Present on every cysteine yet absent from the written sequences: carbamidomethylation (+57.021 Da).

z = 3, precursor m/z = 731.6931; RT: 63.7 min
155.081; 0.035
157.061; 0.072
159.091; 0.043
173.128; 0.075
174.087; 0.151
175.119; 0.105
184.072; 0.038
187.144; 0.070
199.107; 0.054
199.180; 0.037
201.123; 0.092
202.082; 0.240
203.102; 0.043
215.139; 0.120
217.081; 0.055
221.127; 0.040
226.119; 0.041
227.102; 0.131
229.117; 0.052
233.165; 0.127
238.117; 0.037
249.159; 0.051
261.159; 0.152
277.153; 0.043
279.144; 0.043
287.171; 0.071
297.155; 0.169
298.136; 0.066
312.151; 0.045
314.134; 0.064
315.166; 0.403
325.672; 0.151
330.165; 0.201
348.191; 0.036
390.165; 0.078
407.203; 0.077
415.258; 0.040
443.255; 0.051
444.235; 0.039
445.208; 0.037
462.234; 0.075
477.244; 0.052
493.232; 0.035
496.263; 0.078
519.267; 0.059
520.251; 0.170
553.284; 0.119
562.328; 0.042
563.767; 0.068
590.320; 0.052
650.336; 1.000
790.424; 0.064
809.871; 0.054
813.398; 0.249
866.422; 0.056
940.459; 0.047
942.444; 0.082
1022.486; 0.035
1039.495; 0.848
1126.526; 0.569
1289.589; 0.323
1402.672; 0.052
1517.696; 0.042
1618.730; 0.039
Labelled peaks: 155.081 PG internal, 173.128 SL-CO internal, 174.087 a2, 175.119 y1, 184.072 b2-H2O, 187.144 LT-CO internal, 199.107 PE-CO internal, 201.123 SL internal, 202.082 b2, 215.139 LT internal, 217.081 TD internal, 227.102 PE internal, 229.117 DL internal, 233.165 LF-CO internal, 249.159 LY-CO internal, 261.159 LF internal, 277.153 LY internal, 287.171 a3, 297.155 b3-H2O, 298.136 b3-NH3, 314.134 SPE internal, 315.166 b3, 325.672 y6 2+, 330.165 LTD internal, 348.191 SLF internal, 390.165 PEY internal, 407.203 y7 2+, 445.208 b4-NH3, 462.234 b4, 493.232 TDLY internal, 496.263 y4, 520.251 y9 2+, 553.284 y5, 563.767 y10 2+, 650.336 y6, 809.871 y14 2+, 813.398 y7, 866.422 y15 2+, 942.444 y8, 1039.495 y9, 1126.526 y10, 1289.589 y11, 1402.672 y12, 1517.696 y13
Likeliest peptide: NSLFLTDLYSPEYPGPSHR
Reliability: confident, 99%
Next best: nothing close
Chemical formula: C100H145N25O31
Theoretical neutral mass: 2192.0538 Da
Bond coverage: 15 of 18
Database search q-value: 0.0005
Protein match: Septin-7 (SEPTIN7, Q16181)
Residues: 68-86
Protein's organism: Homo sapiens
Measured neutral mass: 2192.057 Da
Peptide ends: one end was not made by the enzyme

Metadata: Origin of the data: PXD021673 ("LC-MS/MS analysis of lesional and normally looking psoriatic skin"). Sample organism: Homo sapiens. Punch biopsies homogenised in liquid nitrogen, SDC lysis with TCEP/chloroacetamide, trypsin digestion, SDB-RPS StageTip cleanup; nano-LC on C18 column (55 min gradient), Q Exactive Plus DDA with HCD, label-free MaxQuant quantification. Conditions of this sample: material: healthy skin; clinical group: healthy volunteer. The enzyme used for digestion was trypsin. The method of fragmentation was HCD.